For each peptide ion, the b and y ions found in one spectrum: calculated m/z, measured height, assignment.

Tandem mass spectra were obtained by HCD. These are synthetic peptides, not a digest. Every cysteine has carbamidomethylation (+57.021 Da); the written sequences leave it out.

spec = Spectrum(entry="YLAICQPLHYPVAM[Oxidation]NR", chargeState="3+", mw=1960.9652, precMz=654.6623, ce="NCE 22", msms=[(277.155,19,"b2"),(348.192,10,"b3"),(352.181,1,"y6++"),(461.276,2,"b4"),(502.243,1,"y8++"),(548.784,1,"b9++"),(607.311,6,"y10++"),(621.307,1,"b5"),(630.316,1,"b10++"),(671.340,3,"y11++"),(703.356,4,"y6"),(749.365,1,"b6"),(751.356,32,"y12++"),(807.898,24,"y13++"),(843.416,100,"y14++"),(866.419,2,"y7"),(899.958,7,"y15++"),(1003.478,1,"y8"),(1213.615,1,"y10")])

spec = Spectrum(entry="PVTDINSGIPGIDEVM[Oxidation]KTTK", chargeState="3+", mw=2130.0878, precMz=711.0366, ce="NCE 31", msms=[(147.113,11,"y1"),(197.128,23,"b2"),(248.160,4,"y2"),(298.176,8,"b3"),(413.203,22,"b4"),(426.728,3,"y7++"),(477.303,3,"y4"),(484.242,5,"y8++"),(526.287,8,"b5"),(569.295,6,"y10++"),(617.821,100,"y11++"),(702.874,6,"y13++"),(723.407,5,"y6"),(727.362,4,"b7"),(746.390,5,"y14++"),(784.384,18,"b8"),(803.411,8,"y15++"),(852.450,12,"y7"),(897.468,13,"b9"),(967.477,15,"y8"),(967.991,13,"y18++"),(1137.582,9,"y10"),(1234.635,50,"y11")])

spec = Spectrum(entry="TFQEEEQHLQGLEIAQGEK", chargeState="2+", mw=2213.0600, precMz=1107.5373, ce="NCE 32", msms=[(147.113,18,"y1"),(249.123,20,"b2"),(276.155,9,"y2"),(333.177,80,"y3"),(377.182,23,"b3"),(461.235,37,"y4"),(506.225,20,"b4"),(532.273,100,"y5"),(635.267,19,"b5"),(645.357,46,"y6"),(661.857,9,"y12++"),(720.841,7,"b12++"),(725.886,7,"y13++"),(764.310,24,"b6"),(774.399,35,"y7"),(785.363,9,"b13++"),(854.929,11,"y15++"),(887.483,13,"y8"),(892.368,12,"b7"),(919.450,13,"y16++"),(944.505,81,"y9"),(983.479,13,"y17++"),(1029.427,51,"b8"),(1057.013,17,"y18++"),(1072.563,41,"y10"),(1142.511,44,"b9"),(1185.647,60,"y11"),(1270.570,37,"b10"),(1322.706,62,"y12"),(1327.591,14,"b11"),(1440.675,18,"b12"),(1450.765,11,"y13"),(1569.718,35,"b13"),(1579.807,14,"y14"),(1682.802,18,"b14"),(1708.850,5,"y15"),(1753.839,10,"b15"),(1837.893,9,"y16"),(1881.898,12,"b16")])

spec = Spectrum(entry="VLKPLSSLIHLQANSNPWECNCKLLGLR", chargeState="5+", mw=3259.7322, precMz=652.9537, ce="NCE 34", msms=[(175.119,41,"y1"),(213.160,30,"b2"),(229.658,1,"y4++"),(286.200,1,"y5++"),(288.203,9,"y2"),(325.192,1,"y8+++"),(341.255,11,"b3"),(345.224,85,"y3"),(350.247,3,"y6++"),(363.231,1,"b7++"),(419.773,1,"b8++"),(430.263,6,"y7++"),(438.307,4,"b4"),(443.947,4,"b12+++"),(458.309,83,"y4"),(487.284,9,"y8++"),(505.640,1,"b14+++"),(515.927,87,"y12+++"),(534.651,3,"b15+++"),(544.845,9,"b10++"),(551.392,3,"b5"),(553.941,1,"y13+++"),(567.300,39,"y9++"),(571.393,68,"y5"),(601.387,8,"b11++"),(631.821,64,"y10++"),(638.424,3,"b6"),(665.416,18,"b12++"),(699.488,18,"y6"),(700.935,16,"b13++"),(724.860,60,"y11++"),(757.956,12,"b14++"),(773.387,100,"y12++"),(801.472,8,"b15++"),(830.408,2,"y13++"),(838.540,3,"b8"),(858.494,9,"b16++"),(859.518,15,"y7"),(951.624,4,"b9"),(973.561,13,"y8"),(1088.683,2,"b10"),(1133.592,19,"y9"),(1201.767,2,"b11"),(1262.634,21,"y10"),(1448.714,4,"y11")])

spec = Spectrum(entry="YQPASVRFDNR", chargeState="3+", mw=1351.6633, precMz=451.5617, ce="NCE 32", msms=[(175.119,5,"y1"),(289.162,51,"y2"),(292.129,10,"b2"),(354.183,1,"y5++"),(403.717,1,"y6++"),(404.189,1,"y3"),(447.233,4,"y7++"),(482.752,8,"y8++"),(531.278,100,"y9++"),(551.257,3,"y4"),(595.307,2,"y10++"),(964.496,1,"y8")])

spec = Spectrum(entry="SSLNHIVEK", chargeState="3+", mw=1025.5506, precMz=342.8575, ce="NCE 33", msms=[(147.113,100,"y1"),(175.071,25,"b2"),(276.155,37,"y2"),(313.187,20,"y5++"),(370.208,18,"y6++"),(375.224,43,"y3"),(426.751,5,"y7++"),(488.308,34,"y4"),(625.367,21,"y5"),(739.410,17,"y6")])

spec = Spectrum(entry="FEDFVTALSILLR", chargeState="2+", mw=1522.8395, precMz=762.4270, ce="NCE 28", msms=[(175.119,100,"y1"),(277.118,18,"b2"),(288.203,5,"y2"),(392.145,38,"b3"),(401.287,13,"y3"),(514.371,10,"y4"),(539.214,10,"b4"),(601.403,22,"y5"),(638.282,3,"b5"),(714.487,18,"y6"),(785.524,23,"y7"),(886.572,70,"y8"),(985.640,24,"y9"),(1132.709,9,"y10"),(1247.736,17,"y11")])

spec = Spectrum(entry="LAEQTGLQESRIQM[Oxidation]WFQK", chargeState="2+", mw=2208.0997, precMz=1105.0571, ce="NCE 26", msms=[(147.113,13,"y1"),(185.128,16,"b2"),(275.171,88,"y2"),(314.171,14,"b3"),(422.240,100,"y3"),(442.230,23,"b4"),(543.277,25,"b5"),(600.299,18,"b6"),(608.319,66,"y4"),(713.383,26,"b7"),(755.354,39,"y5"),(801.401,28,"b14++"),(833.922,20,"y13++"),(841.441,14,"b8"),(883.413,28,"y6"),(884.446,25,"y14++"),(894.441,31,"b15++"),(948.475,79,"y15++"),(967.975,38,"b16++"),(970.484,28,"b9"),(996.497,18,"y7"),(1012.997,68,"y16++"),(1032.004,82,"b17++"),(1048.515,23,"y17++"),(1152.598,20,"y8"),(1213.617,26,"b11"),(1239.630,38,"y9"),(1326.701,71,"b12"),(1368.673,32,"y10"),(1454.760,61,"b13"),(1496.731,33,"y11"),(1601.795,45,"b14"),(1666.837,34,"y13"),(1767.885,15,"y14"),(1787.875,45,"b15"),(1934.943,52,"b16")])

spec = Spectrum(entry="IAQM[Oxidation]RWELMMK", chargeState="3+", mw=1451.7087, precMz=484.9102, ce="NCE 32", msms=[(147.113,54,"y1"),(185.128,19,"b2"),(278.153,46,"y2"),(313.187,3,"b3"),(409.194,19,"y3"),(466.226,10,"b7++"),(497.254,5,"y7++"),(522.278,14,"y4"),(570.772,11,"y8++"),(634.801,35,"y9++"),(651.320,4,"y5"),(670.320,100,"y10++"),(837.400,5,"y6"),(931.445,18,"b7"),(993.501,2,"y7"),(1044.530,2,"b8"),(1140.536,2,"y8")])